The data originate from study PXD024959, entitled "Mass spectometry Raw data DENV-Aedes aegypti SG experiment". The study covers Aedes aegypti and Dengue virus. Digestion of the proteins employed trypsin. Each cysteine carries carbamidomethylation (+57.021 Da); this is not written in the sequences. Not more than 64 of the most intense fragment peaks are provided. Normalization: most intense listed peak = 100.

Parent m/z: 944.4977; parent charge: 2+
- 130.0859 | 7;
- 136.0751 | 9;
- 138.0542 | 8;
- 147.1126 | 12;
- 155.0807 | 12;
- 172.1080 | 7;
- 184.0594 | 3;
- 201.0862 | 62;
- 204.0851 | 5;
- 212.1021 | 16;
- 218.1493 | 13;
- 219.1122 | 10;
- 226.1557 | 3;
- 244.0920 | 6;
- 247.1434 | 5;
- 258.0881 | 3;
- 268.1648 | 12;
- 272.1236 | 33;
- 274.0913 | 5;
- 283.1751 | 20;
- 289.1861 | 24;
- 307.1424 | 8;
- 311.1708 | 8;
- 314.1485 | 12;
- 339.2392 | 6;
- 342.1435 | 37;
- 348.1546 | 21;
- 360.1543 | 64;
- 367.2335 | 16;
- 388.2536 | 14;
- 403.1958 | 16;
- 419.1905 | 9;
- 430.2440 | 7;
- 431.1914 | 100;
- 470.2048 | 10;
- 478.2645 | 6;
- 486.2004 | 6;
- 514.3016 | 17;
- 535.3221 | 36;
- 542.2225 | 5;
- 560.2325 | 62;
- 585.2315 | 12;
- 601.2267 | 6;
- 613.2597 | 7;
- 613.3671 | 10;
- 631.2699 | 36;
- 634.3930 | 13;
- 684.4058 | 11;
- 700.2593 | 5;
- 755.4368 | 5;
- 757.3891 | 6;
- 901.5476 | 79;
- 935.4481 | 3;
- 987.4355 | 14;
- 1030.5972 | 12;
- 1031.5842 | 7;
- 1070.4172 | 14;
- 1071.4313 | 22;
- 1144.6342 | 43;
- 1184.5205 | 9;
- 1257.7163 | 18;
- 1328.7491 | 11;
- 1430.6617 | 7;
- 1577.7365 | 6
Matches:
* [Gln->pyro-Glu]-QTFAEAINEPGLVFVAAK [99%]
Mods: cyclisation to pyroglutamate on the N-terminus
Monoisotopic mass: 1886.9778 Da
Explained intensity: 77%
Stretches of unproven order: Q1-F3, P10-L12
Explained peaks:
431.19	b4
901.55	y9
360.15	b3
560.23	b5
201.09	internal-AE
1144.63	y11
342.14	b3-H2O
631.27	b6
535.32	y5
272.12	internal-AEA
289.19	y3
348.15	internal-FAE
1257.72	y12
514.30	internal-PGLVF
367.23	internal-PGLV
403.20	a4
388.25	y4
987.44	b9
218.15	y2
634.39	y6
1030.60	y10
155.08	internal-PG
147.11	y1
268.16	internal-PGL
1328.75	y13
613.37	internal-PGLVFV
219.11	internal-FA
419.19	internal-FAEA
613.26	b6-H2O
130.09	y1-NH3
244.09	internal-NE
247.14	internal-VF
542.22	b5-H2O